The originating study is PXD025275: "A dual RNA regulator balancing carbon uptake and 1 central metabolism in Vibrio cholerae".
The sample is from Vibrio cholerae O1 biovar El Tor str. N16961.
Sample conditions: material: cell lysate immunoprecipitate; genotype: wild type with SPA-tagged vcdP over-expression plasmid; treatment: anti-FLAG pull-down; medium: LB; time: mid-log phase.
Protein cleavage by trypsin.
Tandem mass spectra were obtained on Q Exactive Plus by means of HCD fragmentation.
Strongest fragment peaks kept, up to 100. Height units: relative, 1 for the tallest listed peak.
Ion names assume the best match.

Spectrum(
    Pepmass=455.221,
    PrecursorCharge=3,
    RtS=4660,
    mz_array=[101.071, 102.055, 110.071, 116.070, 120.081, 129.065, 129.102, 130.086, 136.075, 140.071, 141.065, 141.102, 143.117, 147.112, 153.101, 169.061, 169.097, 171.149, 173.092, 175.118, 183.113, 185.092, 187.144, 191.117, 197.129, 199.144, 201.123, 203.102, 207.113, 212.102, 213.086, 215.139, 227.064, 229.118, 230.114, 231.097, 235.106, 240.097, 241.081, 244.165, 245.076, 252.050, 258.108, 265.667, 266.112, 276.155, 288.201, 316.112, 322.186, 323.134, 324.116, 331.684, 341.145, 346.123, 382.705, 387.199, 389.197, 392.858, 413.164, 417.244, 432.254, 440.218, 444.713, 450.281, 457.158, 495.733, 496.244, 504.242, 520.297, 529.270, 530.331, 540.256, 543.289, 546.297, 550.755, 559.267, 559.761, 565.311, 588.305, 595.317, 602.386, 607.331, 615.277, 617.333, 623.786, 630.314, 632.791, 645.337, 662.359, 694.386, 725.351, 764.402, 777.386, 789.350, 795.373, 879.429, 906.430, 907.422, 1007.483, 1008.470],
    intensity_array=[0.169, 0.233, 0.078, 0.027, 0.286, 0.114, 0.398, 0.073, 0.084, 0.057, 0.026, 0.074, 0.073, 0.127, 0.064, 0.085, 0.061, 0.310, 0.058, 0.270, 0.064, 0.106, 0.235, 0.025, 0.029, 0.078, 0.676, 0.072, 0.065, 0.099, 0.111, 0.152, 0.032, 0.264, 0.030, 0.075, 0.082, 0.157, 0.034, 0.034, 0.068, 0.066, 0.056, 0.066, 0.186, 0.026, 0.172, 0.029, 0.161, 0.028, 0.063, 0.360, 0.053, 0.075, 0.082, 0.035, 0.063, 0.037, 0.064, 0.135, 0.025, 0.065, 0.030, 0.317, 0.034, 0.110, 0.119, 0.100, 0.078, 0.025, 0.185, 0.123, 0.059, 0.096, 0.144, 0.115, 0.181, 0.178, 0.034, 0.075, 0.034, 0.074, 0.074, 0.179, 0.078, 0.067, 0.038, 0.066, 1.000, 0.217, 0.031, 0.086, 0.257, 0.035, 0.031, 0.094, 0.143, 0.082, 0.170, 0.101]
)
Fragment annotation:
ion	m/z
y(1) +R	175.118
y(2) +F	322.186
y(3) +K	450.281
y(4) +D	565.311
y(5) +P	662.359
y(5)++	331.684
y(6) +D	777.386
y(6)++	389.197
y(7) +E	906.430
y(8) +T	1007.483
y(8)++	504.242
y(10)++ +EQ	632.791
b(2) +VE	229.118
y(5)-NH3	645.337
y(7)-H2O++	444.713
y(8)-NH3++	495.733
y(9)-H2O++	559.267
y(9)-NH3++	559.761
y(10)-H2O++	623.786
a(2)	201.123
internal DP-CO	185.092
internal TE-CO	203.102
internal QT-H2O	212.102
internal DP	213.086
internal ED-H2O	227.064
internal QT	230.114
internal TE	231.097
internal EQ-H2O	240.097
internal ED	245.076
internal EQ	258.108
internal TED	346.123
internal EDPD	457.158
imm Q	101.071
imm E	102.055
imm F	120.081
Proposed sequence: VEQTEDPDKFR, confident, 99%
Mods: none
Bond coverage: 10 of 10
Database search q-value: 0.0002
Precursor neutral mass: 1362.641 Da